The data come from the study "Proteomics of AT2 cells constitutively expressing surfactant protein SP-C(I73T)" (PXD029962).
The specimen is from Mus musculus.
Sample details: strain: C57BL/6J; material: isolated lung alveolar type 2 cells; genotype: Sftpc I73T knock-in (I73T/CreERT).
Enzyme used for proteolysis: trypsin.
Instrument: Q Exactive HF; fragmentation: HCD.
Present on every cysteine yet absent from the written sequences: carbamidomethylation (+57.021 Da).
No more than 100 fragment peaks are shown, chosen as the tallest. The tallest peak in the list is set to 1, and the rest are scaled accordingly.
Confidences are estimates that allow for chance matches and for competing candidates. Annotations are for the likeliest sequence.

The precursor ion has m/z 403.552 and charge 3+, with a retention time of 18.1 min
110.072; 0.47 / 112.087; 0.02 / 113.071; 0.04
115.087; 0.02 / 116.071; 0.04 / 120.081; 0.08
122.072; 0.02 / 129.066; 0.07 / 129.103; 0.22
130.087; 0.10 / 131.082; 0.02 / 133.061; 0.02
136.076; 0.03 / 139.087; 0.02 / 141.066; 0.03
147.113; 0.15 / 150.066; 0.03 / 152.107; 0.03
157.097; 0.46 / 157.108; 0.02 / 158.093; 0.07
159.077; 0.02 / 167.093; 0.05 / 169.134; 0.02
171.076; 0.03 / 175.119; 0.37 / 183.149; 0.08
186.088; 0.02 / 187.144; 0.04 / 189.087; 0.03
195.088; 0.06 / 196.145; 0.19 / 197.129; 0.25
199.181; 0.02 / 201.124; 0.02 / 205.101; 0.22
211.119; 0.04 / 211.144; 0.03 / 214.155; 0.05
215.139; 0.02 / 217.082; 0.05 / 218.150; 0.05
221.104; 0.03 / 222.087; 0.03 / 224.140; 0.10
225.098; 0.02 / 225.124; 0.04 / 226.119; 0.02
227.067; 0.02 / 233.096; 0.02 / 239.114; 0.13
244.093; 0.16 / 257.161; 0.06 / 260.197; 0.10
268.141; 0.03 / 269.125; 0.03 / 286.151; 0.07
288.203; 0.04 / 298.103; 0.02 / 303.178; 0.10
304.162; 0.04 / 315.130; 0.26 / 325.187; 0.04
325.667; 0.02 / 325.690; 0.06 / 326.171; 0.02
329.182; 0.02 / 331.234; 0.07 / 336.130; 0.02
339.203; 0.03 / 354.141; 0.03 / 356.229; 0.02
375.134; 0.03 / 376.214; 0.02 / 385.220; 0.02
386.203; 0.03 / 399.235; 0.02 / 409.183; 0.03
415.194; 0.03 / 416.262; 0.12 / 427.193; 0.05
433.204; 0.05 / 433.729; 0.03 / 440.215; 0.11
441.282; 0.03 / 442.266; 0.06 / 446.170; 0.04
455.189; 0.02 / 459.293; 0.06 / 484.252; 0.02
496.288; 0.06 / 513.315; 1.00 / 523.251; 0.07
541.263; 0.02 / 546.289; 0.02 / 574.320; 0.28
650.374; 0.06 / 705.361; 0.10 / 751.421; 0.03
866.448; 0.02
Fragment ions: y1 +R 175.119, y2 +Q 303.178, y3 +I 416.262, y4 +P 513.315, y4 2+ 257.161, y5 +H 650.374, y5 2+ 325.690, y6 +T 751.421, y6 2+ 376.214, y7 +D 866.448, y7 2+ 433.729, y8 2+ +T 484.252, y1-H2O 157.108, y1-NH3 158.093, y2-NH3 286.151, y3-NH3 399.235, y4-NH3 496.288, b2-H2O 224.140, b2-NH3 225.124, b3-H2O 325.187, b3-NH3 326.171, b4-H2O 440.215, b5-H2O 541.263, a2 214.155, internal-DTH-H2O 336.130, internal-PIQ 339.203, internal-DTH 354.141, internal-TDTH 455.189, immonium H 110.072, immonium R-NH3 112.087
Proposed peptide: QLTDTHPIQR (high)
Monoisotopic mass: 1207.6309 Da
Matched intensity: 41%
Bonds covered: 8 of 9
Observed mass: 1207.634 Da
Stretches of unproven order: Q1-L2